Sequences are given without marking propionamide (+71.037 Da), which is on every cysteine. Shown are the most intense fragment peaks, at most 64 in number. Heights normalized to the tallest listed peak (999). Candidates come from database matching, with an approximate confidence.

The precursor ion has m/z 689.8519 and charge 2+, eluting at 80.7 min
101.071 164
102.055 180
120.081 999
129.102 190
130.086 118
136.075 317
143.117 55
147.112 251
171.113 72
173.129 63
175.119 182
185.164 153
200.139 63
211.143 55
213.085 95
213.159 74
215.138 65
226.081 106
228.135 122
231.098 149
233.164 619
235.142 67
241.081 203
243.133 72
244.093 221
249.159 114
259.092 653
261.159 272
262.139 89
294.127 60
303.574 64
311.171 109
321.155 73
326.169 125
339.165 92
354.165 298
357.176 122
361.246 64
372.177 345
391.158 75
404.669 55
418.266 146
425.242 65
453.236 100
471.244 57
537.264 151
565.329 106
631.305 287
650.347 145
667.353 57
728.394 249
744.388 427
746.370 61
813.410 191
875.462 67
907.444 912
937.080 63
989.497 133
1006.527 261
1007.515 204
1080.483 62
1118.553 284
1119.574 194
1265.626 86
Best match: LFENFYFGTLK
Conf.: good
Mods: none; Calculated monoisotopic mass: 1377.6969 Da; Precursor mass error: -5.5 ppm; Intensity explained: 36%; Cleavages seen: 9 of 10; Protein match: Activating signal cointegrator 1 complex subunit 1 (ASCC1, A0AAA9S3D4); Location: 362-372; Protein's organism: Bos taurus; Residues the ladder does not order: T9-L10
Identified fragments:
- immonium E, 102.055
- immonium F, 120.081
- y1-18, 129.102
- y1-17, 130.086
- immonium Y, 136.075
- y1, 147.112
- a2, 233.164
- b2, 261.159
- y3, 361.246
- internal-FEN, 391.158
- y4, 418.266
- y5, 565.329
- y6, 728.394
- y7, 875.462
- y8, 989.497
- y9, 1118.553
- y10, 1265.626

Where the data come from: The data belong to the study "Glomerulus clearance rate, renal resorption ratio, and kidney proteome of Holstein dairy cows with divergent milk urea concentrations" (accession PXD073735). The sample material stems from Bos taurus. Sample conditions: strain: German Holstein; material: kidney cortex and medulla; medium: total mixed ration, 15% crude protein. Digestion: trypsin. Spectrometer: Q Exactive HF.